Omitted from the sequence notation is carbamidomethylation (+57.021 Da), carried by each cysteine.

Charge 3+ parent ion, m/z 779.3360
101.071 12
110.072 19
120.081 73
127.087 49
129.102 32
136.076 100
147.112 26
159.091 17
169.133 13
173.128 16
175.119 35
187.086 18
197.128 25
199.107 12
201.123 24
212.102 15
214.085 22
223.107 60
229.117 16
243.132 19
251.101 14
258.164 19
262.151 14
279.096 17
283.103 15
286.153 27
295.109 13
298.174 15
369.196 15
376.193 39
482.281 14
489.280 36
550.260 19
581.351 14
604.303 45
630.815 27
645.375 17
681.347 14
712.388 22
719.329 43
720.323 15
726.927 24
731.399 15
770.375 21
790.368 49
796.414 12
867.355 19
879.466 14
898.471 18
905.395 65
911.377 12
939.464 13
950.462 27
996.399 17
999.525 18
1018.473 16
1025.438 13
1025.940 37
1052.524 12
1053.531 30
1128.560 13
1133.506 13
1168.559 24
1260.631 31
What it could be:
1) VWTSGQVEEYDLDADDINSR with an aluminium ion in place of three protons (+23.958 Da); the site is not settled | 90%
Protein: Aquaporin-1 (Aqp1, Q02013); Protein positions: 244-263; Measured neutral mass: 2334.986 Da
Labelled peaks: 136.076 imm(Y) | 905.395 y8 | 790.368 y7 | 604.303 y5 | 719.329 y6 | 376.193 y3 | 489.280 y4 | 175.119 y1 | 286.153 b2 | 258.164 a2 | 159.091 imm(W) | 1018.473 y9 | 369.196 b3-H2O | 262.151 y2 | 1133.506 y10 | 911.377 b8 | 101.071 imm(Q)

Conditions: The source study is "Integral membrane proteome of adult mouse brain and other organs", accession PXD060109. Organism: Mus musculus. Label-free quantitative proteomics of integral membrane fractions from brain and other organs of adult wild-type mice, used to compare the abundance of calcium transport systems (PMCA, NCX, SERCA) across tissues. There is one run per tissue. Sample details: genotype: wild type; material: bladder; extract: integral membrane fraction (carbonate-extracted); time: adult. Peptides were produced with trypsin as the protease.